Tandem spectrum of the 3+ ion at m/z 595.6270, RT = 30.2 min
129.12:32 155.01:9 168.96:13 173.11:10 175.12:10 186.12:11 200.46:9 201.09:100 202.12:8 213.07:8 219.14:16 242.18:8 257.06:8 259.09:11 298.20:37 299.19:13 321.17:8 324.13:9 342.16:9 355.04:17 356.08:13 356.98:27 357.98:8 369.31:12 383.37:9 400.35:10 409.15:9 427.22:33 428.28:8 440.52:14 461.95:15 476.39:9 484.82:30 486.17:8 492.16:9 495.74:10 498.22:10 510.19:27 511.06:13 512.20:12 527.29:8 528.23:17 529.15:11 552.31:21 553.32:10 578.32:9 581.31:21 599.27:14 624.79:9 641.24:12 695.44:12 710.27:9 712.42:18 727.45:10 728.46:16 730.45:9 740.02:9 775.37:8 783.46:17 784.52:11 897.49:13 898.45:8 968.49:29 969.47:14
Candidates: {"LKAAQEAANAPAEETAEA": "90%"}
Precursor error: +0.2 ppm
Matched intensity: 28%
Bonds covered: 8 of 17
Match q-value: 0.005
Measured neutral mass: 1783.859 Da
Order taken from the database: L1-K2, A3-Q5, P11-A16, E17-A18
Ions assigned:
201.09: y2-H2O
484.82: b10++
968.49: b10
712.42: b7
783.46: b8
219.14: y2
969.47: b10 isotope
897.49: b9
898.45: b9 isotope
321.17: b6++
257.06: b5++
242.18: b2

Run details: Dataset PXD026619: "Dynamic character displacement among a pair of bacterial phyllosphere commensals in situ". Species listed for the study: Rhizobium sp. Leaf68 and Sphingomonas sp. Leaf257. The protease here was trypsin. Mass spectrometer Orbitrap Fusion, fragmentation HCD. Fragment tolerance: 0.5 m/z.